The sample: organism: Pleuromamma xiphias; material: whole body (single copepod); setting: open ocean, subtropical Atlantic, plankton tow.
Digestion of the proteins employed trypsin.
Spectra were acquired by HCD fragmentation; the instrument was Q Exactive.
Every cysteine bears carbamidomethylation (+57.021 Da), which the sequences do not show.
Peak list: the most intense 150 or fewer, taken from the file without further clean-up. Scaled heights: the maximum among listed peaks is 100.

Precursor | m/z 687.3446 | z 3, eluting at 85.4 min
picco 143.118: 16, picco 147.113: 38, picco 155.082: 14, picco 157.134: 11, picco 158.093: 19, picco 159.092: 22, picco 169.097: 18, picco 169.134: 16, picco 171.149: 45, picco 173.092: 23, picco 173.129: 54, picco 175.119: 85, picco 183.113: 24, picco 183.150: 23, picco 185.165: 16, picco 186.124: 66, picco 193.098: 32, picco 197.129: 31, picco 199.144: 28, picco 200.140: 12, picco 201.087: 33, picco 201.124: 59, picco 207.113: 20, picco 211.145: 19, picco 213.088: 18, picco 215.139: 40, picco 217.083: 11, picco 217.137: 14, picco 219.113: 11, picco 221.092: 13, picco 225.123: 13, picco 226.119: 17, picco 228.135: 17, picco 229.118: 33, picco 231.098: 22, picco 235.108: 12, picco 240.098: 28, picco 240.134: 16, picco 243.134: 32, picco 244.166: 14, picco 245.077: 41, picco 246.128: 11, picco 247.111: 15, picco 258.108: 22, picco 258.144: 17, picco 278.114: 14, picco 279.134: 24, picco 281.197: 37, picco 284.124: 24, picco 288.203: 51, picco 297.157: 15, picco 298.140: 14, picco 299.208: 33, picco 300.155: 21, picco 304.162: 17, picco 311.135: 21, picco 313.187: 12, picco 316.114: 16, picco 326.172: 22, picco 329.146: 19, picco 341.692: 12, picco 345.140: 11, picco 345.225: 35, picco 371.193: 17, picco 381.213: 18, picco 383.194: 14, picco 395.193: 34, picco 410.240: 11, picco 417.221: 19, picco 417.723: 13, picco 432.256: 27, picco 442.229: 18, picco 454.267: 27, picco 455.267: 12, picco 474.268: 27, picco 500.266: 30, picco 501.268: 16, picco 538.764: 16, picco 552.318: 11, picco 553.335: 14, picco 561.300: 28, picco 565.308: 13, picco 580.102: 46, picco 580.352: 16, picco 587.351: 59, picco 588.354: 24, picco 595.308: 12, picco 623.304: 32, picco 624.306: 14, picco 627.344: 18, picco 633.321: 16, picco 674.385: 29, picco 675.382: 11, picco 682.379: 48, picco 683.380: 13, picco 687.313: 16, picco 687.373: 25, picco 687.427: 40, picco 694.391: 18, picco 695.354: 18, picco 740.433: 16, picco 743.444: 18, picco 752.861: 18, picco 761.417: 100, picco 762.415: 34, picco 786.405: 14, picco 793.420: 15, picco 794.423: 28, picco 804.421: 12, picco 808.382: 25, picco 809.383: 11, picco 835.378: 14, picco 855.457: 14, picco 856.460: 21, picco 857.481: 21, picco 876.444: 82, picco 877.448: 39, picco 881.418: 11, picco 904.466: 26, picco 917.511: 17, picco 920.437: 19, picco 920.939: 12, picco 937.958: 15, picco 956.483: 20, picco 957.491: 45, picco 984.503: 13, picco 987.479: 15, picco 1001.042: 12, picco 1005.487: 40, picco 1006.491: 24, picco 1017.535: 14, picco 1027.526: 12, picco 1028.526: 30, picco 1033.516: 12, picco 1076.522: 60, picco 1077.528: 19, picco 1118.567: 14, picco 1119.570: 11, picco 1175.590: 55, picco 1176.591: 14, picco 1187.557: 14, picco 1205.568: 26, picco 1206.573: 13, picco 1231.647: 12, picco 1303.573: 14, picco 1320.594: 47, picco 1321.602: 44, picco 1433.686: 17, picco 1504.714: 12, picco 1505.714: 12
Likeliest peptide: GKLEQALDEAEDSLEREK
Confidence: 99%
Modifications: none
Formula: C85H142N24O35
Calculated monoisotopic mass: 2059.0069 Da
Error: +2.4 ppm
Measured neutral mass: 2059.012 Da
Order not shown by the fragments: G1-K2, E4-Q5, R16-E17
Assignments:
| m/z | ion |
|---|---|
| 147.11 | y1 |
| 432.26 | y3 |
| 561.30 | y4 |
| 674.39 | y5 |
| 761.42 | y6 |
| 381.21 | y6 2+ |
| 876.44 | y7 |
| 1005.49 | y8 |
| 1076.52 | y9 |
| 538.76 | y9 2+ |
| 1205.57 | y10 |
| 1320.59 | y11 |
| 1433.69 | y12 |
| 1504.71 | y13 |
| 752.86 | y13 2+ |
| 881.42 | y15 2+ |
| 937.96 | y16 2+ |
| 186.12 | b2 |
| 299.21 | b3 |
| 627.34 | b6 |
| 740.43 | b7 |
| 855.46 | b8 |
| 984.50 | b9 |
| 258.14 | y2-H2O |
| 987.48 | y8-H2O |
| 1187.56 | y10-H2O |
| 1303.57 | y11-NH3 |
| 808.38 | y14-NH3 2+ |
| 169.10 | b2-NH3 |
| 281.20 | b3-H2O |
| 410.24 | b4-H2O |
| 300.16 | internal ALD |
| 311.14 | internal EQA-H2O |
| 313.19 | internal QAL |
| 316.11 | internal DEA |
| 329.15 | internal EQA |
| 371.19 | internal LEQ |
| 442.23 | internal LEQA |
| 675.38 | y5 M+1 |
| 762.42 | y6 M+1 |
| 877.45 | y7 M+1 |
| 1006.49 | y8 M+1 |
| 1077.53 | y9 M+1 |
| 1206.57 | y10 M+1 |
| 1321.60 | y11 M+1 |
| 1505.71 | y13 M+1 |